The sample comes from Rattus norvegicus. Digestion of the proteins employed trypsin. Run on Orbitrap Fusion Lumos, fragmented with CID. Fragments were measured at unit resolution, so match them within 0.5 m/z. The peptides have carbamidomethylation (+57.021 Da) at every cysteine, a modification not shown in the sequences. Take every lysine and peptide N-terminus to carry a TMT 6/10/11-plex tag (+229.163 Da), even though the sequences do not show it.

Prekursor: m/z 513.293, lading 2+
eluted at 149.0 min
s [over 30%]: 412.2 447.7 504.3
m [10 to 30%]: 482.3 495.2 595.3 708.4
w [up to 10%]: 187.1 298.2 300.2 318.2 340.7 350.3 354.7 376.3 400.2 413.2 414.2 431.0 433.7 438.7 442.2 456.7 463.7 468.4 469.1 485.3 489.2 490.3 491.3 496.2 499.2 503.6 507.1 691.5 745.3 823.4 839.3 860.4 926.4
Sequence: DHILDAL
Match probability: 0.98
Modified residues: only the fixed ones
Explained intensity: 71%
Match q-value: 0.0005
Organism: Rattus norvegicus
Termini: one end was not made by the enzyme
Order not shown by the fragments: D1-H2
Peaks accounted for:
447.7 b6^2
412.2 b5^2
504.3 prec-H2O^2
708.4 b4
595.3 b3
482.3 b2
354.7 b4^2
300.2 y3-H2O
823.4 b5
318.2 y3